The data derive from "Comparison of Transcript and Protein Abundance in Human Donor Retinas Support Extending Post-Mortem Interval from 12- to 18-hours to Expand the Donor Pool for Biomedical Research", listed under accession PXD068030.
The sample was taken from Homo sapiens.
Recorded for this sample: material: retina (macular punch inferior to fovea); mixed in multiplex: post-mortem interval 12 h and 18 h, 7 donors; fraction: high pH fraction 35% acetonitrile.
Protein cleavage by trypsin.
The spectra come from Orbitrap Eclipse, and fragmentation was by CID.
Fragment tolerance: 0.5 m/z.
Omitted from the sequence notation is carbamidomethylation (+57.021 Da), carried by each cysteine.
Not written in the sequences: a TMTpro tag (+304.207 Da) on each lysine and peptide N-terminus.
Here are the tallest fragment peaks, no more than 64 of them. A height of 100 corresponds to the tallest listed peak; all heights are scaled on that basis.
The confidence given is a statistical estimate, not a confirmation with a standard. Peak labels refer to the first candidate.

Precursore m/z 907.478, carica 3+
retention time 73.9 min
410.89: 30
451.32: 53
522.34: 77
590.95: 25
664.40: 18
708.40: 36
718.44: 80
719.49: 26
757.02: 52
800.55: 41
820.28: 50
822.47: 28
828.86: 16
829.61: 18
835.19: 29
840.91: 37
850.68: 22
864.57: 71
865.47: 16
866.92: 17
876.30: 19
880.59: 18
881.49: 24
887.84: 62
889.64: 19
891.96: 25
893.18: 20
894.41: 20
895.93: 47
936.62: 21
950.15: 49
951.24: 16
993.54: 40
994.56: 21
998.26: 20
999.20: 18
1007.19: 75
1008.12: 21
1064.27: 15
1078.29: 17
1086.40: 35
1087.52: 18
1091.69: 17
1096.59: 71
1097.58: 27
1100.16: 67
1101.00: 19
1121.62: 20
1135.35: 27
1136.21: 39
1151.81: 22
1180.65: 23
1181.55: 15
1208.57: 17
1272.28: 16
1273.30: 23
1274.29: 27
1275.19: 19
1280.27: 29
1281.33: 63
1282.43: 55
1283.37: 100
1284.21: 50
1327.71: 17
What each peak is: y2 522.34, b16++ 1007.19, b13++ 864.57, b17++ 1100.16, y1 451.32, b10++ 757.02, b15++ 950.15, b11++ 800.55, y6 993.54, y3 708.40, b4++ 410.89, y4 822.47, y18++ or b18++ 1135.35, b7++ 590.95, b7 1180.65, y6 isotope 994.56, y5 936.62, y8 1121.62, b8++ 664.40, y9 1208.57, b8 1327.71, b12++ 828.86, b7 isotope 1181.55
Hits:
* FRPDNFVFGQSGAGNNWAK, 0.99
Theoretical neutral mass: 2719.4116 Da
Share of listed intensity explained: 39%
Bonds covered: 12 of 18
Observed mass: 2719.412 Da
Stretches of unproven order: F1-D4, N5-V7, G9-Q10